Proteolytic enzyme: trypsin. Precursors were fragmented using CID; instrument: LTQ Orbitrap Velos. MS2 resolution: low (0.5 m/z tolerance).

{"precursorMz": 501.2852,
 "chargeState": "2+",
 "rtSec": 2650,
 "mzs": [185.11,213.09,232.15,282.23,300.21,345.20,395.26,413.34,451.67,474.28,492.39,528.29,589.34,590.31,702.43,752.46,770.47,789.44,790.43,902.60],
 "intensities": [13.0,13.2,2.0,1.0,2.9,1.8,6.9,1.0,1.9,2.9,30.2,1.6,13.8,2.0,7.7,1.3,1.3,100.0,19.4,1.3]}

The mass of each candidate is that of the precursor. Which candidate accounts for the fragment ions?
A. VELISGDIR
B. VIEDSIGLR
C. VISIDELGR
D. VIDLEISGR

Option C, VISIDELGR. Match counts for b and y ions: 2 for A, 6 for B, 14 for C and 7 for D.

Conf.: secure
Peak identities:
| m/z | ion |
|---|---|
| 789.44 | y(7) |
| 492.39 | parent-H2O²⁺ |
| 790.43 | y(7) M+1 |
| 589.34 | y(5) |
| 213.09 | b(2) |
| 185.11 | a(2) |
| 702.43 | y(6) |
| 474.28 | y(4) |
| 300.21 | b(3) |
| 590.31 | y(5) M+1 |
| 232.15 | y(2) |
| 345.20 | y(3) |
| 528.29 | b(5) |
| 770.47 | b(7) |
| 752.46 | b(7)-H2O |
| 282.23 | b(3)-H2O |
| 413.34 | b(4) |